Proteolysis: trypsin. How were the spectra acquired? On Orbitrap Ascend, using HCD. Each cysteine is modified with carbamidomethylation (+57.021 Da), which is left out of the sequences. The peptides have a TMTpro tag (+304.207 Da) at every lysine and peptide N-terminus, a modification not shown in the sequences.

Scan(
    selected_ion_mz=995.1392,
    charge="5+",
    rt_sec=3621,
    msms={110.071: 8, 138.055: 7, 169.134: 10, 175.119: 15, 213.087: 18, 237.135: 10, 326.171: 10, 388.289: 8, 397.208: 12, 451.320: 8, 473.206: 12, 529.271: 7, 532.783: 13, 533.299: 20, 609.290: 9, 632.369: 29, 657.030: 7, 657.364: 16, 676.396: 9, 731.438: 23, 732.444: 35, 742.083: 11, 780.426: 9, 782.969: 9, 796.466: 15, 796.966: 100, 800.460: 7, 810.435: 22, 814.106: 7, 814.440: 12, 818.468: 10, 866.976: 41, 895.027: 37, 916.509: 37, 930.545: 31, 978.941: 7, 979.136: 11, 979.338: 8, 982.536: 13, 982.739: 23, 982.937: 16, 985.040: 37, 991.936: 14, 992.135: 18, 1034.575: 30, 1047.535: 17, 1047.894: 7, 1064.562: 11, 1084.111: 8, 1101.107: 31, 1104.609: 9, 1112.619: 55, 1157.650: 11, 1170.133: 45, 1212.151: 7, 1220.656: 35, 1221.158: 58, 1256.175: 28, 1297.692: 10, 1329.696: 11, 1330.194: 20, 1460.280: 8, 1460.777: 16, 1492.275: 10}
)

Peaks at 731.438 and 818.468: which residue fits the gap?
Here the gap is 87.030, a match for serine (S) with its residue mass of 87.032.

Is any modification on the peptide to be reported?
Yes; oxidation on M17 and deamidation on N20.

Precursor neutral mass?
It comes to 4970.660 Da, via (m/z − 1.00728) × 5.

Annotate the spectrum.
175.119: y1+ +R; 529.271: y4+ +PQE; 1064.562: y9+; 532.783: y9++; 810.435: y14++; 866.976: y15++ +I; 916.509: y16++ +V; 985.040: y17++ +H; 657.030: y17+++; 1034.575: y18++ +V; 1084.111: y19++ +V; 1112.619: y20++ +G; 742.083: y20+++; 1170.133: y21++ +N(+0.98); 780.426: y21+++; 1220.656: y22++ +T; 814.106: y22+++; 1256.175: y23++ +A; 1329.696: y24++ +M(+15.99); 1492.275: y27++ +PDI; 533.299: b2+ +NN; 632.369: b3+ +V; 731.438: b4+ +V; 818.468: b5+ +S; 732.444: b8++ +VNK; 796.966: b9++ +E; 895.027: b11++ +PV; 930.545: b12++ +A; 1101.107: b15++ +EPD; 1157.650: b16++ +I; 1047.535: y9-NH3+; 1212.151: y22-NH3++; 1297.692: y24-CH4SO++; 1460.280: y27-CH4SO++; 800.460: b5-H2O+; 213.087: PD internal; 237.135: VH internal; 326.171: EPV internal; 397.208: EPVA internal; 473.206: PDIM(+15.99) internal; 609.290: PVAEPD internal; 676.396: NKE internal; 110.071: Imm-H; 657.364: y17+++ M+1; 814.440: y22+++ M+1; 1221.158: y22++ M+1; 1330.194: y24++ M+1; 1460.777: y27-CH4SO++ M+1

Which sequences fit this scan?
NNVVSVNKEPVAEPDIM(+15.99)ATN(+0.98)GVVHVITNVLQPPANRPQER 0.95

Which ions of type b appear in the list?
b2, b3, b4, b5, b8, b9, b11, b12, b15 and b16.

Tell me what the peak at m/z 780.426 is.
mz=780.426; ion=y21+++; description=the last 21 residues (NGVVHVITNVLQPPANRPQER), charge 3+

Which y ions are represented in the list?
y1, y4, y9, y14, y15, y16, y17, y18, y19, y20, y21, y22, y23, y24 and y27.